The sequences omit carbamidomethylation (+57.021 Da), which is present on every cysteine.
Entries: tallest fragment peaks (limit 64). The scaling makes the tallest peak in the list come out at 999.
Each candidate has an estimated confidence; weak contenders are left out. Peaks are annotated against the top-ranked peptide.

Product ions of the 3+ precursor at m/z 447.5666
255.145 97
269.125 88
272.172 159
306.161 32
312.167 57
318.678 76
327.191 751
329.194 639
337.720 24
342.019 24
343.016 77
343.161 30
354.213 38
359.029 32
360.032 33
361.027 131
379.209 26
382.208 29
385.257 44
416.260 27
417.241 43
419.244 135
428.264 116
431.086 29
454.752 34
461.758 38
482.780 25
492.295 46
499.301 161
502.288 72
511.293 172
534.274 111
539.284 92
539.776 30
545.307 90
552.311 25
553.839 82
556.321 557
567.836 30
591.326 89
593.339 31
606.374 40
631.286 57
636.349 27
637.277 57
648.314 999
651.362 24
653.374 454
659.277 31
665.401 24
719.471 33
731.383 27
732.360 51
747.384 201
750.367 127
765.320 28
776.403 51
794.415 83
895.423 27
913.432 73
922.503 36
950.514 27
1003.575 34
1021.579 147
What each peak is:
y_3	329.194
b_6	750.367
y_4	428.264
y_5	591.326
b_7	913.432
y_3-NH3	312.167
b_6-H2O	732.360
b_7-H2O	895.423
What it could be:
  DTKYELYVPGR (probable, 85%)
Mods: none
Species: Myxococcus xanthus
Likely co-fragmented peptide: VKGLAHITGSGIPGNLPR [z=4] - y_2 272.172, y_3 385.257, y_4 499.301, y_5 556.321, b_6 606.374, y_6 653.374, b_11 1021.579

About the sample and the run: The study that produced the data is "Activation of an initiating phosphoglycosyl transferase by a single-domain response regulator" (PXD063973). Source organism: Myxococcus xanthus DK 1622. Sample conditions: strain: DK1622 background; material: cells. Enzyme: trypsin. Spectra were recorded on Orbitrap Exploris 480 using HCD fragmentation.